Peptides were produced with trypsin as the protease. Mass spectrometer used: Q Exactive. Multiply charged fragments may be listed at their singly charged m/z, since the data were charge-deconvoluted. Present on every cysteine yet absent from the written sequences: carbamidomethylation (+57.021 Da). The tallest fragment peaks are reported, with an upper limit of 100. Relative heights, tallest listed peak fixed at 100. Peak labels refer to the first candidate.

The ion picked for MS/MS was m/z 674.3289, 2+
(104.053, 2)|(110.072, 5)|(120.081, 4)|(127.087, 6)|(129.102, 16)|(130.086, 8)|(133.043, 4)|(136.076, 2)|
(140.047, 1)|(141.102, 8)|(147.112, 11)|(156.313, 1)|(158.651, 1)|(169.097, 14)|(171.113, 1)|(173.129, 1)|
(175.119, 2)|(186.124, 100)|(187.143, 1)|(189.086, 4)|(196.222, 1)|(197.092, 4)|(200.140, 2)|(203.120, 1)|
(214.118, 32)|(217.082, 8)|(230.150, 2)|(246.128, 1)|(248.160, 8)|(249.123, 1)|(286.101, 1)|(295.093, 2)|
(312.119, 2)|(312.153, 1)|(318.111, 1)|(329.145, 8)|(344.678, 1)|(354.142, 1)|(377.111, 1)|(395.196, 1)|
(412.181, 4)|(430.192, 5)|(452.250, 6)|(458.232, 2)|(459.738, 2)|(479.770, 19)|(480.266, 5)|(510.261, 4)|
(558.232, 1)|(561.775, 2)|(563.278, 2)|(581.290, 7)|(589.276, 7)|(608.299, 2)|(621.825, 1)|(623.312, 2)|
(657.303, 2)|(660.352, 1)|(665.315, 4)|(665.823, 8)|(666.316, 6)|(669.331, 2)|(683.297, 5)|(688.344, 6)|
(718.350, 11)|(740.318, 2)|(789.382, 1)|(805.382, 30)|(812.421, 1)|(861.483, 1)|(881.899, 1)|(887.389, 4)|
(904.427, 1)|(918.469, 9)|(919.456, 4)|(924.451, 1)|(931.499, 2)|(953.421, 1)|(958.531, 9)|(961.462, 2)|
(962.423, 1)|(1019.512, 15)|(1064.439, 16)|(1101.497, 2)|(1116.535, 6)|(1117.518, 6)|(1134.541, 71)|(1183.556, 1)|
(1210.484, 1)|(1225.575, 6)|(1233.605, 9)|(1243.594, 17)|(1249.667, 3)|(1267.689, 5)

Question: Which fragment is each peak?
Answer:
mz,ion
186.12,a2
1134.54,y10
214.12,b2
805.38,y7
129.10,y1-H2O
1019.51,y9
147.11,y1
718.35,y6
1233.61,y11
918.47,y8
248.16,y2
329.15,b3
217.08,int DT
130.09,y1-NH3
581.29,y5
452.25,y4
1116.54,y10-H2O
1117.52,y10-NH3
110.07,imm. H
430.19,b4
412.18,b4-H2O
197.09,b2-NH3
510.26,y9²⁺
189.09,int DT-CO
120.08,imm. F
312.12,b3-NH3
563.28,y5-H2O
230.15,y2-H2O
459.74,y8²⁺
608.30,y11-H2O²⁺
354.14,int SHE
953.42,b9
249.12,int FT

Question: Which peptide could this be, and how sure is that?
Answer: NVDTLSHEGFTK (0.99)

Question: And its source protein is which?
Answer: Hsp90 chaperone protein kinase-targeting subunit (NEMVEDRAFT_v1g208718, A7S970), residues 110 to 121.

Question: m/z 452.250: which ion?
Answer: The peak at m/z 452.250 is y4: the last 4 residues (GFTK), charge 1+.

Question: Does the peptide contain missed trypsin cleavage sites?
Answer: No missed sites.